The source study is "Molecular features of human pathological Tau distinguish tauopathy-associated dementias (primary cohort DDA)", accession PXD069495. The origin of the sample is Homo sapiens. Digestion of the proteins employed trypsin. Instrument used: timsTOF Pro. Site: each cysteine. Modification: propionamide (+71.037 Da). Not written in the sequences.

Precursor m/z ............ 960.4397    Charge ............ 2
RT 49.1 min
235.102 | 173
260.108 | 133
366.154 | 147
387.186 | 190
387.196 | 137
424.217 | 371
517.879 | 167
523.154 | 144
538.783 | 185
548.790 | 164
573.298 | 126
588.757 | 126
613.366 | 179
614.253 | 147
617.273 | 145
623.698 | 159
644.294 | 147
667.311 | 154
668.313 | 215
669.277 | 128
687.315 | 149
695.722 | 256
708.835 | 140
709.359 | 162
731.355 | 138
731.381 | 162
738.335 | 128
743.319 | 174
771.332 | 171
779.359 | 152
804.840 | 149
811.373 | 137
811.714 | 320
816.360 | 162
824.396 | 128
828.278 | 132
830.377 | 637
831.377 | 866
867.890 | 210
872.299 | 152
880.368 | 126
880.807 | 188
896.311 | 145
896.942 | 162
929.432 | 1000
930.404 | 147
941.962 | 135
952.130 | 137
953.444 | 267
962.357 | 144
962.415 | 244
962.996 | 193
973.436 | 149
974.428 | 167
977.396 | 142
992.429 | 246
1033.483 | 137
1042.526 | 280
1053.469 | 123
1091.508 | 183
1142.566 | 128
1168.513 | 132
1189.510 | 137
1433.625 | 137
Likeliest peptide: ALDSDM[Oxidation]QTLVYENYNK (90%)
Mods: oxidation on M6 | Formula: C82H126N20O31S | Theoretical neutral mass: 1918.8619 Da | Error: +1.6 ppm | Matched intensity: 23% | Cleavages seen: 6 of 15 | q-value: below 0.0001 | Protein: Vacuolar protein sorting-associated protein 51 homolog (VPS51, Q9UID3) | Position in protein: 99-114 | Organism: Homo sapiens | Neutral mass: 1918.865 Da
What each peak is: 424.217 y3 | 667.311 y5 | 830.377 y6 | 929.432 y7 | 1042.526 y8 | 387.186 b4 | 973.436 b9-H2O | 974.428 b9-NH3